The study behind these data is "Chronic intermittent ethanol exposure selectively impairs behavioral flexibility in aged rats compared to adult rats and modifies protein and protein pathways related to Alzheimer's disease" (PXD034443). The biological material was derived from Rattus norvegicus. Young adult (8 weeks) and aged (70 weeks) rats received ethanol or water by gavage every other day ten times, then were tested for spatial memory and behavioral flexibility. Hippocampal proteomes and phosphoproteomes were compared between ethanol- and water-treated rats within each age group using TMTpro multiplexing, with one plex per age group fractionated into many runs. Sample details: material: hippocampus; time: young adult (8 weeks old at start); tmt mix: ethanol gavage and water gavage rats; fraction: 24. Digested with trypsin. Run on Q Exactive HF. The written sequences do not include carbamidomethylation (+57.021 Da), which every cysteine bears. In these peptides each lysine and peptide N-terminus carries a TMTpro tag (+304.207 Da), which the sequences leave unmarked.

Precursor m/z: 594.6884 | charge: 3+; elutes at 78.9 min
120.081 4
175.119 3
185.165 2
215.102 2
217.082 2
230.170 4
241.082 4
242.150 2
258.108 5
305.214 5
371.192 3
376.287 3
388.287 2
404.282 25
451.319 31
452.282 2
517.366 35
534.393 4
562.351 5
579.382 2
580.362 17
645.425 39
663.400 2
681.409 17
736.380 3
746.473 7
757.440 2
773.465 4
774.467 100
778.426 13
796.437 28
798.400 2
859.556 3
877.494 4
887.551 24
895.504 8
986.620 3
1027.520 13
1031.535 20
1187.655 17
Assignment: VIQELVDTEK
Chance of being right: 99%
Modified residues: only the fixed ones
Monoisotopic mass: 1781.0432 Da
Precursor mass error: +0.1 ppm
Intensity explained: 82%
Cleavages seen: 9 of 9
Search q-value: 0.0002
From protein: TIAM Rac1 associated GEF 2 (Tiam2, D3ZMS5)
Residues: 1122-1131
Organism: Rattus norvegicus
Observed mass: 1781.043 Da
Annotated peaks:
774.47: b4
645.43: b3
517.37: b2
451.32: y1
796.44: y4
404.28: b1
887.55: b5
580.36: y2
681.41: y3
778.43: y4-H2O
895.50: y5
746.47: a4
562.35: y2-H2O
258.11: int QE
305.21: tag ion
877.49: y5-H2O
376.29: a1
859.56: a5
371.19: int IQE
986.62: b6
217.08: int DT
663.40: y3-H2O
757.44: b4-NH3
242.15: int IQ
215.10: int VD